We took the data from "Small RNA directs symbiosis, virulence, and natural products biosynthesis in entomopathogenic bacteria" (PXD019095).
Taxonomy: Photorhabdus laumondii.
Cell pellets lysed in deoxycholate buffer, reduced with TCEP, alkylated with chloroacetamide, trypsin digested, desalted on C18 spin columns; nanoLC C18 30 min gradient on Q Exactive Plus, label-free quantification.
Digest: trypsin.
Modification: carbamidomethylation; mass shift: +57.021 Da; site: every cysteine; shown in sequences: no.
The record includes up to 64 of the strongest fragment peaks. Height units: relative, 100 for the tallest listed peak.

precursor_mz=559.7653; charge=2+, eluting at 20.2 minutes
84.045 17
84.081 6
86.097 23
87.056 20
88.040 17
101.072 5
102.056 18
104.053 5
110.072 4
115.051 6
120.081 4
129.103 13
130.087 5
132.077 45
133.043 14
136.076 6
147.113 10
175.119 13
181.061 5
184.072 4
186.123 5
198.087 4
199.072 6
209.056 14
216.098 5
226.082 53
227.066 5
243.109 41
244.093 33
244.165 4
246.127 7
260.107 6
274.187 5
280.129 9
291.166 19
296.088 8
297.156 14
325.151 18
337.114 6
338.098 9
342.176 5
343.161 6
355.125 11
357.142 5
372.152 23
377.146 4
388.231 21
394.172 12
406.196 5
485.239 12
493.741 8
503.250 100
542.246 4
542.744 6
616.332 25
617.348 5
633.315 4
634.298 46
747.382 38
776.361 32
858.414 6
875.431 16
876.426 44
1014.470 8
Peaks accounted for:
immonium E-H2O	84.045
immonium K-NH3	84.081
immonium L/I	86.097
immonium N	87.056
immonium D	88.040
a1	102.056
y1-H2O	129.103
y1-NH3	130.087
immonium C(cam)	133.043
y1	147.113
a2	216.098
b2-H2O	226.082
b2-NH3	227.066
b2	244.093
int VC	260.107
y3	291.166
b3-H2O	325.151
b3	343.161
int PDGS	357.142
y4	406.196
y5-H2O	485.239
y5	503.250
y6	616.332
y7	776.361
y8	875.431
Putative IDs:
#1 ENVCLPDGSK: 0.90
PTMs: only the fixed ones; Monoisotopic mass: 1117.5074 Da; Precursor mass error: +7.7 ppm; Bond coverage: 7 of 9